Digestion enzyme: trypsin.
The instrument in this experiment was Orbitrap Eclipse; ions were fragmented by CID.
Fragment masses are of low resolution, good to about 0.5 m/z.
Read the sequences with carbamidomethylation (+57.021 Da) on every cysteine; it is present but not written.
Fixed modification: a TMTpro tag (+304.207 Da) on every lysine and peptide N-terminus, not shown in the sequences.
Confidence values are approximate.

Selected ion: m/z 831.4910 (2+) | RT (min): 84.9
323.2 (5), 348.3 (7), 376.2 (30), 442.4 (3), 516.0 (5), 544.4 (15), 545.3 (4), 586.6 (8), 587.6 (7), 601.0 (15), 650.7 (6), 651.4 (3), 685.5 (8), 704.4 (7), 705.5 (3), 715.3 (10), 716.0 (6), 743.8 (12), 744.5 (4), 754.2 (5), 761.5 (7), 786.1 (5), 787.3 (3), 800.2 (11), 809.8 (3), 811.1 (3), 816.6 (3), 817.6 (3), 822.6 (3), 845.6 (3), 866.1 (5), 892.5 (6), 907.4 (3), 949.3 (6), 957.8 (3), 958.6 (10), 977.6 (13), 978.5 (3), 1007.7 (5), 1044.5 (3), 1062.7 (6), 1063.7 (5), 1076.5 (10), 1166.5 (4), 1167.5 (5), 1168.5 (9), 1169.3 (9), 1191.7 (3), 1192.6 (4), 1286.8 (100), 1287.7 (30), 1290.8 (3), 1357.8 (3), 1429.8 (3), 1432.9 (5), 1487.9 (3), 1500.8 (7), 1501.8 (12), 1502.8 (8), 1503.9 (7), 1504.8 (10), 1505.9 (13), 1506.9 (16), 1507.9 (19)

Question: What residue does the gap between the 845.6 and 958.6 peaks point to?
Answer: The spacing of 113.0 matches leucine or isoleucine (L/I), whose residue mass is 113.1.

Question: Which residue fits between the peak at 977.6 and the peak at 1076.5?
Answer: gap=98.9; residue=valine (V); residue mass=99.1

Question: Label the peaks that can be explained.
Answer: {"348.3": "a(1)", "376.2": "b(1)", "586.6": "b(3) or y(10)-18^2", "685.5": "b(4)", "704.4": "y(6)", "705.5": "y(6)+i", "822.6": "p-18^2", "845.6": "b(5)", "958.6": "b(6)", "977.6": "y(8)", "978.5": "y(8)+i", "1076.5": "y(9)", "1286.8": "y(11)", "1287.7": "y(11)+i", "1487.9": "b(11)"}

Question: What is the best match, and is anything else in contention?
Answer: APLVCLPVFVSR
Certainty: confident, 99%
Also possible: -

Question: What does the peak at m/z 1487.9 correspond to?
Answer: Ion b(11) is the peak at m/z 1487.9: the first 11 residues (APLVCLPVFVS), charge 1+.